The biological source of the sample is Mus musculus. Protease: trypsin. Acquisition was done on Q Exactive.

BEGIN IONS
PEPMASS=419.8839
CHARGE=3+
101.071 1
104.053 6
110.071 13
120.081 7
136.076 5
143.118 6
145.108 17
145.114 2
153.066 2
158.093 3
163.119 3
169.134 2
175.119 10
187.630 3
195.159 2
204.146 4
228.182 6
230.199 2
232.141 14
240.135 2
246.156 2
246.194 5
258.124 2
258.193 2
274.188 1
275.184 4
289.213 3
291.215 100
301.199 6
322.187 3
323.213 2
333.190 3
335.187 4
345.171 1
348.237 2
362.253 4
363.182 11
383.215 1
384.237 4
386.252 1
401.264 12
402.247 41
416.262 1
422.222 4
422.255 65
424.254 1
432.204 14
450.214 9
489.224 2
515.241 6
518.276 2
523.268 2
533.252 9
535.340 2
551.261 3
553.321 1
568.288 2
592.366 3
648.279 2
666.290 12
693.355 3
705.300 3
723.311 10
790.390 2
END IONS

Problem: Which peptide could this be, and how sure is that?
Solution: (itraq4)-SMSTDGLMK(itraq4)
Certainty: 0.99
Next best: none

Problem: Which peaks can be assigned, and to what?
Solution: 291.215 [y1] | 422.255 [y2] | 535.340 [y3] | 592.366 [y4] | 232.141 [b1] | 363.182 [b2] | 450.214 [b3] | 551.261 [b4] | 666.290 [b5] | 723.311 [b6] | 274.188 [y1-NH3] | 345.171 [b2-H2O] | 432.204 [b3-H2O] | 533.252 [b4-H2O] | 648.279 [b5-H2O] | 705.300 [b6-H2O] | 204.146 [a1] | 335.187 [a2] | 422.222 [a3] | 523.268 [a4] | 104.053 [imm M] | 145.108 [intact tag]

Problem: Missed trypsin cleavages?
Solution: No site was missed.

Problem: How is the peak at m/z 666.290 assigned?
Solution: m/z 666.290, ion b5, the first 5 residues (SMSTD), charge 1+.